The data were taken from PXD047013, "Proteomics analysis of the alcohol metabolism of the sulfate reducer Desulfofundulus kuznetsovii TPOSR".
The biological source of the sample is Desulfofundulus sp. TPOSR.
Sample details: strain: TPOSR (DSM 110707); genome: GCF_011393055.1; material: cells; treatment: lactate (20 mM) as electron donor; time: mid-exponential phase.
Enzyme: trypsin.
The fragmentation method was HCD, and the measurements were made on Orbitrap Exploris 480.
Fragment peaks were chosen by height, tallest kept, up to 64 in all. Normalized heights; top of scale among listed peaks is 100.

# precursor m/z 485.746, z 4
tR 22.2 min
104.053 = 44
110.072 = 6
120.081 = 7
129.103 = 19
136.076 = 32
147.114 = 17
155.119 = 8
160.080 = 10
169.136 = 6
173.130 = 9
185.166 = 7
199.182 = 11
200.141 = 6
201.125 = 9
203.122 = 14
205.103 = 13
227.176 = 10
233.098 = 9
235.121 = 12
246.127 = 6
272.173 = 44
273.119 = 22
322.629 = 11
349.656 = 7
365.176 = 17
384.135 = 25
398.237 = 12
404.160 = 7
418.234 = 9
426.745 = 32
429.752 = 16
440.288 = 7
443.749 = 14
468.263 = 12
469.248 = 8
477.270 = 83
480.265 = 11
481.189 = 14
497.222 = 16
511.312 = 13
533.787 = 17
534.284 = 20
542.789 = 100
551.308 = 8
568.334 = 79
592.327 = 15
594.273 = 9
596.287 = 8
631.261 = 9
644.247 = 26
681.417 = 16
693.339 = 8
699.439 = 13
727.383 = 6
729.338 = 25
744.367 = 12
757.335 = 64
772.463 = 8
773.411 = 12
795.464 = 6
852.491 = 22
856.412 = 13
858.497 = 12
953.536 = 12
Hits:
* YPHMDIVMTGNIGAHRK, 0.99
Modifications: none; Theoretical neutral mass: 1938.9557 Da; Share of listed intensity explained: 73%; Order not shown by the fragments: Y1-D5, A14-R16
Explained peaks:
* 104.053 = Imm-M
* 110.072 = Imm-H
* 129.103 = y1-H2O
* 136.076 = Imm-Y
* 147.114 = y1
* 205.103 = internal MT-CO
* 233.098 = internal MT
* 235.121 = internal PH
* 273.119 = internal TGN
* 322.629 = b5++
* 384.135 = internal HMD
* 398.237 = y7++
* 404.160 = internal MTGN
* 418.234 = y8-NH3++
* 426.745 = y8++
* 468.263 = y9-H2O++
* 477.270 = y9++
* 481.189 = internal PHMD
* 497.222 = internal HMDI
* 511.312 = y4
* 533.787 = y10-H2O++
* 534.284 = y10-NH3++
* 542.789 = y10++
* 551.308 = y5-NH3
* 568.334 = y5
* 592.327 = y11++
* 594.273 = internal PHMDI
* 644.247 = b5
* 681.417 = y6
* 693.339 = internal PHMDIV
* 729.338 = a6
* 757.335 = b6
* 795.464 = y7
* 852.491 = y8
* 856.412 = b7
* 953.536 = y9